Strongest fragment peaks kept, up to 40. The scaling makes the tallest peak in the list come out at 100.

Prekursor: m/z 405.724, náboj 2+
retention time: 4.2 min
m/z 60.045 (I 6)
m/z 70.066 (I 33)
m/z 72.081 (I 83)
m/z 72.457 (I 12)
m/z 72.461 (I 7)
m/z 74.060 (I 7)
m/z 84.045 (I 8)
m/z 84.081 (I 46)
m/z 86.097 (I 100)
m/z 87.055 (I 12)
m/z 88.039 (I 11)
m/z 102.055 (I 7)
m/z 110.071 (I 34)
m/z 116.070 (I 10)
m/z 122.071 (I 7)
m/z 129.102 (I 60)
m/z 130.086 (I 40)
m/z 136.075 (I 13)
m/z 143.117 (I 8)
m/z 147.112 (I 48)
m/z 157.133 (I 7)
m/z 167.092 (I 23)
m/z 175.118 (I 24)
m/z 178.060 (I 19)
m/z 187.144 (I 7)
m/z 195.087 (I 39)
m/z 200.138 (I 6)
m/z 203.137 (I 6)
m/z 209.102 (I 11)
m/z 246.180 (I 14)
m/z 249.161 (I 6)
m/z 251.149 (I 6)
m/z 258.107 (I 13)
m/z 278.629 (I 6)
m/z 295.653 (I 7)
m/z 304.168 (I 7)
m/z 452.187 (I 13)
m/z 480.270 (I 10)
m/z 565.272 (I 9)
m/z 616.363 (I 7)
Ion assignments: y1 147.112, y2 246.180, y6 616.363, b2 195.087, b5 452.187, b6 565.272, y1-H2O 129.102, y1-NH3 130.086, a2 167.092, int. HA 209.102, int. ADA 258.107, immonium V 72.081, immonium K-NH3 84.081, immonium L/I 86.097, immonium D 88.039, immonium H 110.071
Assignment: GHADALVK (very likely)
PTMs: none; Elemental formula: C35H59N11O11; Monoisotopic mass: 809.4396 Da; Cleavages seen: 4 of 7; Taxon: Nitrospira moscoviensis; Measured neutral mass: 809.433 Da; Specificity: one end was not made by the enzyme

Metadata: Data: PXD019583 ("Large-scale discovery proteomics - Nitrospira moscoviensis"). Species sampled: Nitrospira moscoviensis. Sample conditions: run type: fraction series; strain: M-1; genome: NZ_CP011801.1; material: cells; medium: NOB mineral salts medium with nitrite; setting: membrane bioreactor, steady state; extract: soluble protein fraction, high pH reversed-phase fractionated; fraction: high pH fraction 2. Digestion was done with trypsin. Data were collected on Q Exactive.